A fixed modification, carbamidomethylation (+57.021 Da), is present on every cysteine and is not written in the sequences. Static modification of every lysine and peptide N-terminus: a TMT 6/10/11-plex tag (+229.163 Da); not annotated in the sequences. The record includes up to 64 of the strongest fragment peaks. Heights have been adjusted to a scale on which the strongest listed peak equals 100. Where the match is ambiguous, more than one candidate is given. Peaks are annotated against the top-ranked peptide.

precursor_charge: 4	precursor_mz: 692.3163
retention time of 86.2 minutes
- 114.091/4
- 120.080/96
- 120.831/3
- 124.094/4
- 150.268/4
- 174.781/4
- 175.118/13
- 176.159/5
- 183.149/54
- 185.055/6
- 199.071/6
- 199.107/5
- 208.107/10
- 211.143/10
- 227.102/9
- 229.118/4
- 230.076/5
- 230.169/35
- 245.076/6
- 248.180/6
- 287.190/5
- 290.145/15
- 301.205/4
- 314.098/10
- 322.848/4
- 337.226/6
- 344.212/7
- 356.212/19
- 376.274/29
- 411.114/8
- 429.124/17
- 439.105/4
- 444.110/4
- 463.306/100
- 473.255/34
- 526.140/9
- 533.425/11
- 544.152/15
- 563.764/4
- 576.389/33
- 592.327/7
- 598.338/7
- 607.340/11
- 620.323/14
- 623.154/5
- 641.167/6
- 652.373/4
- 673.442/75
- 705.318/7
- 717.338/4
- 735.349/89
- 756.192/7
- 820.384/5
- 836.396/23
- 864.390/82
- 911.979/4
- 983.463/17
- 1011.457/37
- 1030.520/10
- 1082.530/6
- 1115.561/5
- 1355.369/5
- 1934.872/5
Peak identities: 376.274 [y1]; 463.306 [y2]; 576.389 [y3]; 673.442 [y4]; 337.226 [y4++]; 287.190 [b1]; 344.212 [b2]; 473.255 [b3]; 620.323 [b4]; 735.349 [b5]; 864.390 [b6]; 1011.457 [b7]; 705.318 [y10-H2O++]; 717.338 [b5-H2O]; 592.327 [a4]; 836.396 [a6]; 983.463 [a7]; 183.149 [int. LP-CO]; 211.143 [int. LP]; 229.118 [int. DL]; 230.076 [int. ND]; 245.076 [int. DE]; 120.080 [imm F]; 230.169 [intact tag]
Sequence: GGEFDEFVNDDT[+79.9663]DDDLPISK
Conf.: high
Molecular formula: C111[13C]8H179N24[15N]2O47P | Mass error: -0.1 ppm | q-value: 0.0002 | Protein's organism: Homo sapiens | Neutral mass: 2765.236 Da

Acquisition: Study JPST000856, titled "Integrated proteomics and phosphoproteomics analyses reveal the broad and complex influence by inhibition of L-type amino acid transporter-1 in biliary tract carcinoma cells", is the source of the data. The specimen is from Homo sapiens. Recorded for this sample: strain: KKU-100; material: biliary tract cancer cells; extract: IMAC phosphopeptide enrichment. Proteins were cut into peptides with trypsin. Instrument: Q Exactive.